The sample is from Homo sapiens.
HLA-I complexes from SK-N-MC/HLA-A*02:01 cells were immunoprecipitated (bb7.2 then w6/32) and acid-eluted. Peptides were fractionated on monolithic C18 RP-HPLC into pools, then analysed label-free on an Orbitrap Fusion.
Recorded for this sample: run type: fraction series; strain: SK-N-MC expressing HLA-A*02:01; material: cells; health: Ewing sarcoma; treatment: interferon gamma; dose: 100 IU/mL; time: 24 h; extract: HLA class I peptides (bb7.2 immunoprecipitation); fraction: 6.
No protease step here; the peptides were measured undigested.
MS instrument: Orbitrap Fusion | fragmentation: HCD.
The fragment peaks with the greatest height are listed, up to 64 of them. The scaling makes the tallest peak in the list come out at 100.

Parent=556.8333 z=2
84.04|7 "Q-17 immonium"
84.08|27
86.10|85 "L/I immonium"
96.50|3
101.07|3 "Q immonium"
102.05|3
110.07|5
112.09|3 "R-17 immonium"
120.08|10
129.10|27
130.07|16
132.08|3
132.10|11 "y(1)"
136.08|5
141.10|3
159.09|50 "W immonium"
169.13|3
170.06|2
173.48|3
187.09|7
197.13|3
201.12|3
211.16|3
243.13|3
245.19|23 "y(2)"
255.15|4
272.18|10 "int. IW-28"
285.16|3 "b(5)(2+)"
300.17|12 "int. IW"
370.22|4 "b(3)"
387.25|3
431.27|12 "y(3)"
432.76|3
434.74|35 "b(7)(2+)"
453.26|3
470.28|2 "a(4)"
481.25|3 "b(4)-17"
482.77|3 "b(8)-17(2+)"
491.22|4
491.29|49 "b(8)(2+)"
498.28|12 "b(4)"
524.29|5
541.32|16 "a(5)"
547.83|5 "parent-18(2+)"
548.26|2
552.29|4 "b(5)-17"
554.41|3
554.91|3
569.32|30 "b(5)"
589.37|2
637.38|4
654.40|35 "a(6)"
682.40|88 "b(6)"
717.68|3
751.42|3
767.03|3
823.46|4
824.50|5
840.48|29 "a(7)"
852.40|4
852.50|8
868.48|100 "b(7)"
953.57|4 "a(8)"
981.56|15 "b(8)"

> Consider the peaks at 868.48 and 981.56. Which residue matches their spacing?
A difference of 113.08 is observed; it matches leucine or isoleucine (L/I), residue mass 113.08.

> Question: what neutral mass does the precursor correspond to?
1111.652 Da, where the mass equals 2 times (m/z − 1.00728).

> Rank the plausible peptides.
RVNQAIWLL (0.99)

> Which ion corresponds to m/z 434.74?
The peak at m/z 434.74 comes from b(7)(2+), that is, the first 7 residues (RVNQAIW), charge 2+.

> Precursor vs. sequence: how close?
The expected m/z is 556.8324, making the error +1.6 ppm.

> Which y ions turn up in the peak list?
y1, y2 and y3.

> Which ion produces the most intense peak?
m/z 868.48: b(7), the first 7 residues (RVNQAIW), charge 1+.